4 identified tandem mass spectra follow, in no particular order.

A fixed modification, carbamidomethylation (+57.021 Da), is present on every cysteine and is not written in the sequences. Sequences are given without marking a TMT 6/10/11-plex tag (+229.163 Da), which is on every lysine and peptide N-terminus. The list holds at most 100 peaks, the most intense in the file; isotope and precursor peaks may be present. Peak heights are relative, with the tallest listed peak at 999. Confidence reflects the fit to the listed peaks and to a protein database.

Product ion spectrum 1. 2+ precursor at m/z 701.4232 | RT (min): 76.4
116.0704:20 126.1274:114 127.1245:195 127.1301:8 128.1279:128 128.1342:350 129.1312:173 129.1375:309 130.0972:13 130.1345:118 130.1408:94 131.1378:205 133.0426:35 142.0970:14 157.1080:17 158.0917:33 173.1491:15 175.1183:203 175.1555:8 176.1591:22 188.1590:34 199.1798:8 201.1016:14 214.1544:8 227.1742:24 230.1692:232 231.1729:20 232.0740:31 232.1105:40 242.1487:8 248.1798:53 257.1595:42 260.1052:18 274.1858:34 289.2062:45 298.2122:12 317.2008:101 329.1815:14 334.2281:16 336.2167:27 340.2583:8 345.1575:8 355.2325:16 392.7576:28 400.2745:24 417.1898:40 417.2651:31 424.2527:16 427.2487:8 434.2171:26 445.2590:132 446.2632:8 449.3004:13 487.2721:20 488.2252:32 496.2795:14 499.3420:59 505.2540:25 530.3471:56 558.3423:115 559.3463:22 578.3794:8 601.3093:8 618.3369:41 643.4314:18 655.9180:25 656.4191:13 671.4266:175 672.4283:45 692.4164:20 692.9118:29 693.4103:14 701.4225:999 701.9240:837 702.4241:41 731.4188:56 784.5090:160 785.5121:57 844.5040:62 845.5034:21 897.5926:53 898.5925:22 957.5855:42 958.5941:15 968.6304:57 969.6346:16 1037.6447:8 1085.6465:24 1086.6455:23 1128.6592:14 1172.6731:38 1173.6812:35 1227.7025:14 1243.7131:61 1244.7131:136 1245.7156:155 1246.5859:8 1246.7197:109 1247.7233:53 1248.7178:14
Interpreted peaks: 175.1183 y1, 274.1858 y2, 434.2171 y3, 505.2540 y4, 618.3369 y5, 731.4188 y6, 844.5040 y7, 957.5855 y8, 1085.6465 y9, 317.2008 b1, 445.2590 b2, 558.3423 b3, 671.4266 b4, 784.5090 b5, 897.5926 b6, 968.6304 b7, 1128.6592 b8, 157.1080 y1-H2O, 158.0917 y1-NH3, 257.1595 y2-NH3, 417.1898 y3-NH3, 488.2252 y4-NH3, 601.3093 y5-NH3, 427.2487 b2-H2O, 289.2062 a1, 417.2651 a2, 530.3471 a3, 643.4314 a4, 692.4164 p-H2O²⁺, 692.9118 p-NH3²⁺, 701.4225 p²⁺, 199.1798 int(LL-CO), 214.1544 int(QL-CO), 227.1742 int(LL), 232.0740 int(AC), 232.1105 int(CV-CO), 242.1487 int(QL), 260.1052 int(CV), 298.2122 int(LLA), 340.2583 int(LLL), 345.1575 int(LAC), 355.2325 int(QLL), 133.0426 immonium C(cam), 230.1692 intact tag, 126.1274 reporter, 127.1245 reporter, 127.1301 reporter, 128.1279 reporter, 128.1342 reporter, 129.1312 reporter, 129.1375 reporter, 130.1345 reporter, 130.1408 reporter, 131.1378 reporter, 231.1729 intact tag isotope, 446.2632 b2 isotope, 559.3463 b3 isotope, 672.4283 b4 isotope, 693.4103 p-NH3²⁺ isotope, 701.9240 p²⁺ isotope, 702.4241 p²⁺ 2nd isotope, 785.5121 b5 isotope, 845.5034 y7 isotope, 898.5925 b6 isotope, 958.5941 y8 isotope, 969.6346 b7 isotope, 1086.6455 y9 isotope
Proposed peptide: SQLLLLACVR, probability 99%
Mods: only the fixed ones | Matched intensity: 84% | Species: Mus musculus | Order not shown by the fragments: none

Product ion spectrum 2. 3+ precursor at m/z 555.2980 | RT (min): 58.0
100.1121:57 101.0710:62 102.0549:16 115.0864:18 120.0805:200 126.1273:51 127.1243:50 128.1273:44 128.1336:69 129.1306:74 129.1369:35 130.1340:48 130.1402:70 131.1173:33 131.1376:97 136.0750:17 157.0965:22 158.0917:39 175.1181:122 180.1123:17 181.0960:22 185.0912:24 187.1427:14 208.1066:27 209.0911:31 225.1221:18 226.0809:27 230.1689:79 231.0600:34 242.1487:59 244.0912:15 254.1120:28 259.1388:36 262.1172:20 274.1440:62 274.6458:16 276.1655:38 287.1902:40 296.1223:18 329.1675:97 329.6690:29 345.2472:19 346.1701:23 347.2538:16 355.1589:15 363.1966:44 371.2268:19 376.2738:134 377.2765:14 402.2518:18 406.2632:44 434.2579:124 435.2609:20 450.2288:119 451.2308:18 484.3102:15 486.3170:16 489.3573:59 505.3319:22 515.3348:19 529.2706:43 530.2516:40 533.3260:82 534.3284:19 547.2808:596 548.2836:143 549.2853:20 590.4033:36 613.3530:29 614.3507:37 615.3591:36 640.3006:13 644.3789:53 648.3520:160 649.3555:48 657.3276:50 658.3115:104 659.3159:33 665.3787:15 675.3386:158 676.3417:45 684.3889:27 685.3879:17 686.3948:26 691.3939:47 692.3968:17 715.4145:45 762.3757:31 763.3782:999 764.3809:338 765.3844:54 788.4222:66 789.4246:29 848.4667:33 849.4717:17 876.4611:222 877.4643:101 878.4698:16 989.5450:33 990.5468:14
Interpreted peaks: 175.1181 y1, 276.1655 y2, 363.1966 y3, 450.2288 y4, 547.2808 y5, 274.1440 y5²⁺, 675.3386 y6, 788.4222 y7, 287.1902 b1, 434.2579 b2, 533.3260 b3, 648.3520 b4, 763.3782 b5, 876.4611 b6, 989.5450 b7, 158.0917 y1-NH3, 259.1388 y2-NH3, 346.1701 y3-NH3, 529.2706 y5-H2O, 530.2516 y5-NH3, 657.3276 y6-H2O, 658.3115 y6-NH3, 329.1675 y6-H2O²⁺, 406.2632 a2, 505.3319 a3, 848.4667 a6, 157.0965 int(PS-CO), 185.0912 int(PS), 231.0600 int(DD), 242.1487 int(IQ), 101.0710 immonium Q, 120.0805 immonium F, 230.1689 intact tag, 126.1273 reporter, 127.1243 reporter, 128.1273 reporter, 128.1336 reporter, 129.1306 reporter, 129.1369 reporter, 130.1340 reporter, 130.1402 reporter, 131.1376 reporter, 274.6458 y5²⁺ isotope, 329.6690 y6-H2O²⁺ isotope, 435.2609 b2 isotope, 451.2308 y4 isotope, 534.3284 b3 isotope, 548.2836 y5 isotope, 549.2853 y5 2nd isotope, 649.3555 b4 isotope, 659.3159 y6-NH3 isotope, 676.3417 y6 isotope, 764.3809 b5 isotope, 765.3844 b5 2nd isotope, 789.4246 y7 isotope, 849.4717 a6 isotope, 877.4643 b6 isotope, 878.4698 b6 2nd isotope, 990.5468 b7 isotope
Proposed peptide: GFVDDIIQPSSTR, probability 99%
Mods: only the fixed ones | Matched intensity: 82% | Species: Mus musculus | Order not shown by the fragments: none

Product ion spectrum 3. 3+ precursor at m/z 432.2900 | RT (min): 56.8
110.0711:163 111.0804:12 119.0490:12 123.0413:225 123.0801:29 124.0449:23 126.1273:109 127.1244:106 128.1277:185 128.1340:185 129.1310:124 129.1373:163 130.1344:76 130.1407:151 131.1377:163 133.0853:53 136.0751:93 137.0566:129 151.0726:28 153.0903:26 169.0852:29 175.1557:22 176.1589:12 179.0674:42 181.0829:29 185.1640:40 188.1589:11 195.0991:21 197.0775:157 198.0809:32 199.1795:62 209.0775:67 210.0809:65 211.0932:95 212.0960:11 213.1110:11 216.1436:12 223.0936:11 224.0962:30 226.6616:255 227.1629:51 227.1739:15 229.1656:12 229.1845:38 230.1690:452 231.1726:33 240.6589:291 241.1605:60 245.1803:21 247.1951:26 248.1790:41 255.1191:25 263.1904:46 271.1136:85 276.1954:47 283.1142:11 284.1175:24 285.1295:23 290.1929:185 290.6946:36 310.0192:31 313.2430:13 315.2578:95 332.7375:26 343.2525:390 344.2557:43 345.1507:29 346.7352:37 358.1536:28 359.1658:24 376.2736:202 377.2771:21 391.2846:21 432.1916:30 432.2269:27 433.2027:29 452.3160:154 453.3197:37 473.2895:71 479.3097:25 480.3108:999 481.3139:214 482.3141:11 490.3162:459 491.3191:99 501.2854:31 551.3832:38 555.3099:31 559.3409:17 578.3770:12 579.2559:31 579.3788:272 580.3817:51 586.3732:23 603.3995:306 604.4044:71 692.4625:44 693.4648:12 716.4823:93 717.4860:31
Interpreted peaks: 376.2736 y1, 490.3162 y2, 603.3995 y3, 716.4823 y4, 343.2525 b1, 480.3108 b2, 240.6589 b2²⁺, 579.3788 b3, 290.1929 b3²⁺, 692.4625 b4, 346.7352 b4²⁺, 473.2895 y2-NH3, 586.3732 y3-NH3, 315.2578 a1, 452.3160 a2, 551.3832 a3, 199.1795 int(LL-CO), 227.1739 int(LL), 110.0711 immonium H, 230.1690 intact tag, 126.1273 reporter, 127.1244 reporter, 128.1277 reporter, 128.1340 reporter, 129.1310 reporter, 129.1373 reporter, 130.1344 reporter, 130.1407 reporter, 131.1377 reporter, 231.1726 intact tag isotope, 241.1605 b2²⁺ isotope, 290.6946 b3²⁺ isotope, 344.2557 b1 isotope, 377.2771 y1 isotope, 453.3197 a2 isotope, 481.3139 b2 isotope, 482.3141 b2 2nd isotope, 491.3191 y2 isotope, 580.3817 b3 isotope, 604.4044 y3 isotope, 693.4648 b4 isotope, 717.4860 y4 isotope
Proposed peptide: LHVLLNK, probability 99%
Mods: only the fixed ones | Matched intensity: 72% | Species: Mus musculus | Order not shown by the fragments: none

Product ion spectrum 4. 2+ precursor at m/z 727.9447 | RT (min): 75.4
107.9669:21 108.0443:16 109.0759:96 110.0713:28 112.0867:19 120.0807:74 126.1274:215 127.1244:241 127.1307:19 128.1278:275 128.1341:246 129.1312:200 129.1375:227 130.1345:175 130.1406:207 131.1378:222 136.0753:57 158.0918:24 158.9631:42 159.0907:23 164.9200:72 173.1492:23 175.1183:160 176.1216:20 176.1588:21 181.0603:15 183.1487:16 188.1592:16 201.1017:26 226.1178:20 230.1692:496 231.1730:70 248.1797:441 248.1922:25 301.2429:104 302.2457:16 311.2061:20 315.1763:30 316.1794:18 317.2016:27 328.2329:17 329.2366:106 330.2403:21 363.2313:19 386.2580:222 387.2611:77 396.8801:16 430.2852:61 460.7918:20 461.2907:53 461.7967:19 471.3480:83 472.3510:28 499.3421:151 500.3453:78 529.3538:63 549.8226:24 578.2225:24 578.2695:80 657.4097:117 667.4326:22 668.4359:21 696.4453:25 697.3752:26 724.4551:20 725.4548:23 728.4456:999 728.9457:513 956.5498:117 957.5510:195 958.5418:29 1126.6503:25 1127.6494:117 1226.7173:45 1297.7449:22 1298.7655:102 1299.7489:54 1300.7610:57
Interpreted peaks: 175.1183 y1, 956.5498 y10, 1126.6503 y12, 329.2366 b1, 386.2580 b2, 499.3421 b3, 667.4326 b5, 724.4551 b6, 158.0918 y1-NH3, 315.1763 y3-H2O, 301.2429 a1, 471.3480 a3, 226.1178 int(PAG), 112.0867 immonium R-NH3, 230.1692 intact tag, 126.1274 reporter, 127.1244 reporter, 127.1307 reporter, 128.1278 reporter, 128.1341 reporter, 129.1312 reporter, 129.1375 reporter, 130.1345 reporter, 130.1406 reporter, 131.1378 reporter, 176.1216 y1 isotope, 231.1730 intact tag isotope, 302.2457 a1 isotope, 330.2403 b1 isotope, 387.2611 b2 isotope, 472.3510 a3 isotope, 500.3453 b3 isotope
Proposed peptide: VGLPAGLTALASR, probability 99%
Mods: only the fixed ones | Matched intensity: 51% | Order not shown by the fragments: P4-A5, L7-S12

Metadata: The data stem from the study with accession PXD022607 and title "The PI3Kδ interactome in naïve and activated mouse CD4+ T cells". Origin (species): Mus musculus. Digestion enzyme: trypsin. Recorded with HCD fragmentation (instrument: Q Exactive Plus).